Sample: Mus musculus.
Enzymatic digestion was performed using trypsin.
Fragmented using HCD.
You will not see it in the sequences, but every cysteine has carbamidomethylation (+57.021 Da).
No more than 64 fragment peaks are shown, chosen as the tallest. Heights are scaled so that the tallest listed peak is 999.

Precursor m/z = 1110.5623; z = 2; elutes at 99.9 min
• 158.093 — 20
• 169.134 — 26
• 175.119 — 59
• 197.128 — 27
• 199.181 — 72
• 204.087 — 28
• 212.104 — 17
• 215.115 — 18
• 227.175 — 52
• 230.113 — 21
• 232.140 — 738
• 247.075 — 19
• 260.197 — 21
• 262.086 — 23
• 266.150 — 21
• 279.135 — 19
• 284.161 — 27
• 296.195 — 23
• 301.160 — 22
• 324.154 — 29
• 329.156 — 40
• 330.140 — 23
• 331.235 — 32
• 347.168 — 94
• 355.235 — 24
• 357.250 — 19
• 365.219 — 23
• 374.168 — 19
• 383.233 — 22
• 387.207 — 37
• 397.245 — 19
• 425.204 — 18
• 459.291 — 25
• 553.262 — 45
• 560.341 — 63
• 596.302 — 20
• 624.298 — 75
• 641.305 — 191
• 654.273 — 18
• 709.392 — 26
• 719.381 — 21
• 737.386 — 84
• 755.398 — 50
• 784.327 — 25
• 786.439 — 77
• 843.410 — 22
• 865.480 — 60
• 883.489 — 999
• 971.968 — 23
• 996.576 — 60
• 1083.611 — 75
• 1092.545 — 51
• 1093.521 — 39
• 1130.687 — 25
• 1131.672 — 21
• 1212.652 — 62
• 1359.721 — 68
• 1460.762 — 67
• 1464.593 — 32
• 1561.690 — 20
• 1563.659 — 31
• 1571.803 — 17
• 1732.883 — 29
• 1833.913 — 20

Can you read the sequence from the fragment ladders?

For precursor m/z 1110.5623 and charge 2+: neutral mass 2219.110 Da.

y-ion series, C-terminus onward, starting at 19.018 (water plus a proton):
y2 260.197: +241.179 = maybe K + L/I; order not shown
y3 331.235: +71.038 = A
y4 459.291: +128.056 = Q
y5 560.341: +101.050 = T
y7 786.439: +226.098 = maybe E + P; order not shown
y8 883.489: +97.050 = P
y9 996.576: +113.087 = L/I
y10 1083.611: +87.035 = S
y11 1212.652: +129.041 = E
y12 1359.721: +147.069 = F
y13 1460.762: +101.041 = T
y? 1732.883: +272.121 = residues left unassigned
y? 1833.913: +101.030 = T
Subtracting the last y ion from MH+: 386.20 = residues left unassigned

The b ions, taken from the N-terminus, build up from a proton (1.007):
b2 227.175: +226.168 = a gap consistent with L/I + L/I
b3 387.207: +160.032 = C(+57.02)

What the steps support is [226.168 Da]CT[272.121 Da]TFESLP[226.098 Da]TQA[241.179 Da]; they leave the rest open. Mass does not tell L from I, so L stands for either.

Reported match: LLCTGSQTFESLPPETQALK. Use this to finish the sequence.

226.168: LL, 226.168 by calculation
272.121: GSQ, 272.112 by calculation
226.098: PE, 226.095 by calculation
241.179: LK, 241.179 by calculation
Whole peptide: calculated 2219.114 Da, measured 2219.110.

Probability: 99%
Ion assignments:
* 199.181 = a2
* 212.104 = internal QT-H2O
* 227.175 = b2
* 230.113 = internal QT
* 260.197 = y2
* 262.086 = internal CT
* 324.154 = internal PPE
* 331.235 = y3
* 374.168 = internal TGSQ
* 387.207 = b3
* 425.204 = internal PPET
* 459.291 = y4
* 553.262 = internal PPETQ
* 560.341 = y5
* 624.298 = internal PPETQA
* 786.439 = y7
* 843.410 = b8-H2O
* 865.480 = y8-H2O
* 883.489 = y8
* 996.576 = y9
* 1083.611 = y10
* 1212.652 = y11
* 1359.721 = y12
* 1460.762 = y13
* 1571.803 = y14-NH3
* 1732.883 = y16
* 1833.913 = y17